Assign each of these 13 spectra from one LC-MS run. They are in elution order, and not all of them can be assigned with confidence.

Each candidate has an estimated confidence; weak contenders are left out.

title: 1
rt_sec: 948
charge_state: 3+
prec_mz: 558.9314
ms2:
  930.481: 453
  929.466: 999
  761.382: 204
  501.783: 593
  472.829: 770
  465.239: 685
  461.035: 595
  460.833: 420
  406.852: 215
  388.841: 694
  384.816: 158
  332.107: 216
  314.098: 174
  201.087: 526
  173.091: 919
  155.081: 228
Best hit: AEDTDLTPAENADGKK [low]
Marked peaks:
y7 761.382
y9 929.466
y9^2 465.239
b2 201.087
a2 173.091
internal DTD-18 314.098
internal DTD 332.107

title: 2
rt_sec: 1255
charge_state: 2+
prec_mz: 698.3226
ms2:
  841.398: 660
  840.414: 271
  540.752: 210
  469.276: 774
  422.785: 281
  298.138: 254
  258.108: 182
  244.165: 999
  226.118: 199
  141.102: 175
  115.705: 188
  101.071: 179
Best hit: [-17.0265]-QSVQEDEQPQPK [fairly high]
Order taken from the database: Q1-V3, Q4-E5, D6-Q8, P9-Q10, P11-K12
Marked peaks:
y2 244.165
y4 469.276
y7 841.398
b3 298.138
y9-18^2 540.752
internal QP 226.118
internal QE 258.108
Q immonium 101.071

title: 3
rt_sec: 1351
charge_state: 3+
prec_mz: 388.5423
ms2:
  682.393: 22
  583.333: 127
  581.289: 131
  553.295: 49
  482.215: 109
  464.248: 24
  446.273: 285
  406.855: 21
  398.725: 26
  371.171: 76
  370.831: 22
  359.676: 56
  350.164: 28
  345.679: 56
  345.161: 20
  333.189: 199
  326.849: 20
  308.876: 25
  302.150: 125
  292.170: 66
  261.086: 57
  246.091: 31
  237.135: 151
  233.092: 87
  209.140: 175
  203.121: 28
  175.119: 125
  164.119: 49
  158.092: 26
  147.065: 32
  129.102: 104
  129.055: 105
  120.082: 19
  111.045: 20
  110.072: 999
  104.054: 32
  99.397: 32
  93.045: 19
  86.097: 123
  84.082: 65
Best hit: HVMNVHLSAR [high]
Order taken from the database: H1-V2, S8-A9
Marked peaks:
y1 175.119
y3 333.189
y4 446.273
y5 583.333
y5^2 292.170
y6 682.393
y7^2 398.725
y8^2 464.248
b2 237.135
b4 482.215
b5 581.289
b6^2 359.676
y1-17 158.092
b3-18 350.164
a2 209.140
a5 553.295
internal MN 246.091
internal VMN 345.161
L/I immonium 86.097
M immonium 104.054
H immonium 110.072

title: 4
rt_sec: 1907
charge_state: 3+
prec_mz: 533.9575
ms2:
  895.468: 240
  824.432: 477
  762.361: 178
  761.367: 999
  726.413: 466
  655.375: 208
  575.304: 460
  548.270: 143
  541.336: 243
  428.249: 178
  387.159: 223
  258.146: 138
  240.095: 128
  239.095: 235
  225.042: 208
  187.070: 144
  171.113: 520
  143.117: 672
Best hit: KVEAINALGEGELEK [fairly high]
Order taken from the database: K1-A4, G9-E10, G11-K15
Marked peaks:
y5 575.304
y7 761.367
b4 428.249
b5 541.336
b6 655.375
b7 726.413
y2-18 258.146
internal LG-28 143.117
internal LG 171.113
internal GE 187.070

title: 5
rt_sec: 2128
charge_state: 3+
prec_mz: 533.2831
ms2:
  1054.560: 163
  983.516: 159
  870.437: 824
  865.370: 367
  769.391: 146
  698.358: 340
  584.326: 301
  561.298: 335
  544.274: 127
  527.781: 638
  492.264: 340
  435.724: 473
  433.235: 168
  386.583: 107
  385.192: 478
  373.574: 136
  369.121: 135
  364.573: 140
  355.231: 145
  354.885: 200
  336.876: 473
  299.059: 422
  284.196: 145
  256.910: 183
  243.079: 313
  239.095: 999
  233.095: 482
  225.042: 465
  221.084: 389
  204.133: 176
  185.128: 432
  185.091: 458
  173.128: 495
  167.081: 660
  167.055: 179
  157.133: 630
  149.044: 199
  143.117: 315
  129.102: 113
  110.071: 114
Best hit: EMGLIAITAHQTQGK [high]
Order taken from the database: E1-L4, T12-Q13, G14-K15
Marked peaks:
y2 204.133
y4 433.235
y5 561.298
y6 698.358
y7 769.391
y7^2 385.192
y8 870.437
y8^2 435.724
y9 983.516
y9^2 492.264
y10 1054.560
y10^2 527.781
y11^2 584.326
b5 544.274
y1-18 129.102
b2-18 243.079
a2 233.095
internal GLI 284.196
internal GLIA 355.231
H immonium 110.071

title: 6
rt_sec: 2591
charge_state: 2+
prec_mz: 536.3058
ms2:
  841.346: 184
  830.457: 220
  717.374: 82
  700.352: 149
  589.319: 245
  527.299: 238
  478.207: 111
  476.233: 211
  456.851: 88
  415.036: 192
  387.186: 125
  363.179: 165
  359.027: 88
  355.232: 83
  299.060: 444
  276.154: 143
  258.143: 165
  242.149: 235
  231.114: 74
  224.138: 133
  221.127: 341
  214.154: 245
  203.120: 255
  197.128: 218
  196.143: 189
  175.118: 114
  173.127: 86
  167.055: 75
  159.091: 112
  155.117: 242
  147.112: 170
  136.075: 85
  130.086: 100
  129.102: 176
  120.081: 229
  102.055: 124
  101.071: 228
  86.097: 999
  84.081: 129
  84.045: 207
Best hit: QLLQLAEEK [medium]; QLIQLAEEK [very low]
These differ only by I and L, which have the same mass.
Marked peaks (top candidate):
y1 147.112
y2 276.154
y4 476.233
y5 589.319
y6 717.374
y7 830.457
b2 242.149
b3 355.232
y1-18 129.102
y1-17 130.086
y2-18 258.143
y3-18 387.186
y6-17 700.352
b2-18 224.138
a1 101.071
a2 214.154
prec-18^2 527.299
E-18 immonium 84.045
K-17 immonium 84.081
L/I immonium 86.097
E immonium 102.055

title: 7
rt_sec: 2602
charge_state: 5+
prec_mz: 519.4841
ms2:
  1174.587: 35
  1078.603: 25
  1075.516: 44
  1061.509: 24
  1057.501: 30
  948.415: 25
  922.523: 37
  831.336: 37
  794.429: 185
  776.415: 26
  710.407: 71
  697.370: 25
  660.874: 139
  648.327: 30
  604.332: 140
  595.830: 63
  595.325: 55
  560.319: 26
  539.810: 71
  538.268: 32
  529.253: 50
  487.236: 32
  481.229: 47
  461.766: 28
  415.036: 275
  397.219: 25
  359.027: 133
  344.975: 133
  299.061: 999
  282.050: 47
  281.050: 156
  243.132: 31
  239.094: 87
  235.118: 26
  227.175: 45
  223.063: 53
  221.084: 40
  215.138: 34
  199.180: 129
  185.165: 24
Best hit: ILM[+15.9949]DKPEMTVVLEGVKPHQWVK [low]; ILMDKPEM[+15.9949]TVVLEGVKPHQWVK [low]
The fragments leave the site open.
Marked peaks (top candidate):
y4 560.319
y5 697.370
y6 794.429
y7 922.523
y7^2 461.766
y9^2 539.810
y10^2 604.332
y11^2 660.874
y12^2 710.407
b2 227.175
b9 1075.516
b10 1174.587
y10-18^2 595.325
b9-18 1057.501
b9-18^2 529.253
a2 199.180
internal PHQWV 648.327
y10-18^2 M+1 595.830

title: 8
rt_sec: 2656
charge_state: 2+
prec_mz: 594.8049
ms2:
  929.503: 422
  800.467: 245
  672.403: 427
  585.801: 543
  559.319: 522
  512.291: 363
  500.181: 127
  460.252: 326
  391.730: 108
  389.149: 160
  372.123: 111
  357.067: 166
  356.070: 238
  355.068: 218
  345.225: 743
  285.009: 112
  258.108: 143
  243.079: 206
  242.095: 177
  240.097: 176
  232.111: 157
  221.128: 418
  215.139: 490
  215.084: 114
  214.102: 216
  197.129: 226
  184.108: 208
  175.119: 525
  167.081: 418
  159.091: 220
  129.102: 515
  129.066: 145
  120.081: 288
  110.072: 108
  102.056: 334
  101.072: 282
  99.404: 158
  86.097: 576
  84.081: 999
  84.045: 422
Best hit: QMEQIVDGIR [high]
Order taken from the database: Q1-M2, G8-I9
Marked peaks:
y1 175.119
y3 345.225
y4 460.252
y5 559.319
y6 672.403
y7 800.467
y8 929.503
b3 389.149
y7-18^2 391.730
b2-18 242.095
b2-17 243.079
b3-17 372.123
b4-17 500.181
a1 101.072
a2 232.111
prec-18^2 585.801
internal EQ-18 240.097
internal EQ 258.108
E-18 immonium 84.045
L/I immonium 86.097
E immonium 102.056

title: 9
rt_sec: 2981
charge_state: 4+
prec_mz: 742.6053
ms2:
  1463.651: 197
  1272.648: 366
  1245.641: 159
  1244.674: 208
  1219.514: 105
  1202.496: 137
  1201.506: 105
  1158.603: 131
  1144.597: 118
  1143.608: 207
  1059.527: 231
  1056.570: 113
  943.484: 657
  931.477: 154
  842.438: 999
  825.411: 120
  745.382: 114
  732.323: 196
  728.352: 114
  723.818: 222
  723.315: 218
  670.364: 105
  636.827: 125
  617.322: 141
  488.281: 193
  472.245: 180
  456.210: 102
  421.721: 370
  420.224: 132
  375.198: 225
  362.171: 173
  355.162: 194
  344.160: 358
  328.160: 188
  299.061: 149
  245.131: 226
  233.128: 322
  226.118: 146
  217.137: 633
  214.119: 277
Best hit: IMQTYHVNMSGSNPYTSITPQEINNK [fairly high]
Order taken from the database: I1-M2, Q3-N13, P14-T16, N24-K26
Marked peaks:
y3 375.198
y4 488.281
y5 617.322
y6 745.382
y7 842.438
y7^2 421.721
y8 943.484
y8^2 472.245
y9 1056.570
y10 1143.608
b2 245.131
b13 1463.651
b13^2 732.323
y6-17 728.352
y7-17 825.411
b13-18^2 723.315
a2 217.137
internal PQ 226.118
internal PYT-18 344.160
internal PQE 355.162
internal PYT 362.171
internal TPQE 456.210
b13-18^2 M+1 723.818
Probably mixed in: NVNVQNFHISWK/2 at m/z 743.38, with b2 214.119, b3 328.160, y3 420.224, y5 670.364, y7 931.477, y9 1158.603, y10 1272.648

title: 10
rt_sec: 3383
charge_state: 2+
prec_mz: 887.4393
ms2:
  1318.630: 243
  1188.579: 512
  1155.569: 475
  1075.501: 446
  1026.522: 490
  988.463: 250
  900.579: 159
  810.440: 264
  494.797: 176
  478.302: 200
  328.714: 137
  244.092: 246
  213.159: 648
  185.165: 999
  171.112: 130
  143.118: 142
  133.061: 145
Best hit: VIDQYETDGFQFLAK [fairly high]
Order taken from the database: V1-I2, D3-Q4, T7-Q11, F12-K15
Marked peaks:
y4 478.302
y9 1026.522
y10 1155.569
y11 1318.630
b2 213.159
a2 185.165
internal DQ 244.092

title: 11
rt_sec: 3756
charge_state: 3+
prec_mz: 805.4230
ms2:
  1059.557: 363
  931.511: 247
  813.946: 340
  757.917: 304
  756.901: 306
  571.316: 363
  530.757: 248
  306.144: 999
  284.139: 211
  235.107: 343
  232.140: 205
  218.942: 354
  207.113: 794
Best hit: SFAAQANVIGPWIQTKMPEIGR [fairly high]
Order taken from the database: S1-F2, A4-I9, G10-I13, Q14-M17, P18-I20, G21-R22
Marked peaks:
y2 232.140
y5 571.316
y9 1059.557
y13^2 756.901
b2 235.107
b3 306.144
a2 207.113
internal PW 284.139

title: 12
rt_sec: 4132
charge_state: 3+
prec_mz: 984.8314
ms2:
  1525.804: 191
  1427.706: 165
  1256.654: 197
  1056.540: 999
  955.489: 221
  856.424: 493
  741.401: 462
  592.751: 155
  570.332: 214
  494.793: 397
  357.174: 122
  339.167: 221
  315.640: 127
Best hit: LDLWNLNNDTEVPTASITVDGNPALNR [fairly high]
Order taken from the database: L1-V12, P13-A15, S16-I17, G21-N22, P23-R27
Marked peaks:
y5 570.332
y7 741.401
y8 856.424
y9 955.489
y10 1056.540
y12 1256.654
y15 1525.804
b12 1427.706
internal PTAS 357.174

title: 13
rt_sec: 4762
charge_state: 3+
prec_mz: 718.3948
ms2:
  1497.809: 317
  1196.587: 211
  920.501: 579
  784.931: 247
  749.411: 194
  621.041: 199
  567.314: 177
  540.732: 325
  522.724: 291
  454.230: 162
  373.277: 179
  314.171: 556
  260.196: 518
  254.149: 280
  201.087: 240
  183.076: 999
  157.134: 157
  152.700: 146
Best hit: [+42.0106]-SALGTLAFDEYGRPFIIIK [fairly high]
Order taken from the database: S1-A2, G4-L6, F8-I16, I18-K19
Marked peaks:
y2 260.196
y3 373.277
y12 1497.809
y12^2 749.411
y13^2 784.931
y16^2 920.501
b2 201.087
b3 314.171
b2-18 183.076
b5-18 454.230
b6-18 567.314

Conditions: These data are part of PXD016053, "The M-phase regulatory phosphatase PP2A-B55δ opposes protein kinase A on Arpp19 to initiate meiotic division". Species: Xenopus laevis. Proteolytic enzyme: trypsin. The instrument in this experiment was Q Exactive Plus.